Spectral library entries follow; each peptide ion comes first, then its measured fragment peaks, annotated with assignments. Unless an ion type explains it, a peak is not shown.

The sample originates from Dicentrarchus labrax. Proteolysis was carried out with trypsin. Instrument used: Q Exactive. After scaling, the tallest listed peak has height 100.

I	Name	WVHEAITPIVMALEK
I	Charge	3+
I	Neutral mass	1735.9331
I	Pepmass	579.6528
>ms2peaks
129.102[38.28] y1-H2O
130.086[12.57] y1-NH3
147.113[27.61] y1
159.092[32.23] immonium W
258.145[18.59] y2-H2O
258.160[14.75] a2
276.156[22.88] y2
302.153[28.78] VMA internal
310.213[19.69] PIV internal
338.146[15.33] HEA internal
389.240[24.34] y3
423.213[26.07] b3
450.765[15.44] y8 2+
460.277[38.26] y4
512.291[17.44] PIVMA internal
552.255[21.62] b4
591.317[46.51] y5
623.294[56.88] b5
690.386[100.00] y6
736.378[29.74] b6
803.468[25.02] y7
819.414[17.69] b7-H2O
837.425[17.14] b7
900.522[47.14] y8
Match confidence: 99%